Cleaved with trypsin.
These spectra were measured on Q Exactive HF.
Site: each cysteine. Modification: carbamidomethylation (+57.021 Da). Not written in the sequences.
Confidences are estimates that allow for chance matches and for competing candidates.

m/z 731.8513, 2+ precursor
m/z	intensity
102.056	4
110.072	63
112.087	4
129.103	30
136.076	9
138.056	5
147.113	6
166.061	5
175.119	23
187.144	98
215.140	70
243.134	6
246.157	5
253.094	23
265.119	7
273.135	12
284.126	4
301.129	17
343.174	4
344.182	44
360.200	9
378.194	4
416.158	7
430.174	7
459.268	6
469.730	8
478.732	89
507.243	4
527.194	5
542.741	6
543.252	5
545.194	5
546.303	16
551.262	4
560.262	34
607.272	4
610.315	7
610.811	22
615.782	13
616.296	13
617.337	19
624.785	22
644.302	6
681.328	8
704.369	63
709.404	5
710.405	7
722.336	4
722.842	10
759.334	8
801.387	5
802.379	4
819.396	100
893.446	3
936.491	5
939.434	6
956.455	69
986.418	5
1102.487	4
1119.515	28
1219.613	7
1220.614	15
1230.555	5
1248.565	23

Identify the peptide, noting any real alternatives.
TLEYHDSASVNAR [0.99]

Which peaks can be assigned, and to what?
819.396: y(8)
187.144: a(2)
478.732: y(9) 2+
215.140: b(2)
956.455: y(9)
110.072: immonium H
704.369: y(7)
344.182: b(3)
560.262: y(10) 2+
1119.515: y(10)
175.119: y(1)
1248.565: y(11)
253.094: int(HD)
624.785: y(11) 2+
617.337: y(6)
301.129: int(YH)
546.303: y(5)
615.782: y(11)-H2O 2+
273.135: int(YH-CO)
722.842: p-H2O 2+
136.076: immonium Y
360.200: y(3)
759.334: b(6)
469.730: y(9)-H2O 2+
681.328: y(12) 2+
416.158: int(YHD)
430.174: int(EYH)
939.434: y(9)-NH3
243.134: int(LE)
644.302: b(5)
459.268: y(4)
246.157: y(2)
986.418: b(9)-H2O
801.387: y(8)-H2O
1230.555: y(11)-H2O
543.252: b(10)-H2O 2+
102.056: immonium E
507.243: b(4)
551.262: y(10)-H2O 2+
112.087: immonium R-NH3
343.174: y(3)-NH3
1102.487: y(10)-NH3

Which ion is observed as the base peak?
What appears at m/z 819.396 is y(8), namely the last 8 residues (DSASVNAR), charge 1+.

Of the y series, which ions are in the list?
y1, y2, y3, y4, y5, y6, y7, y8, y9, y10, y11 and y12.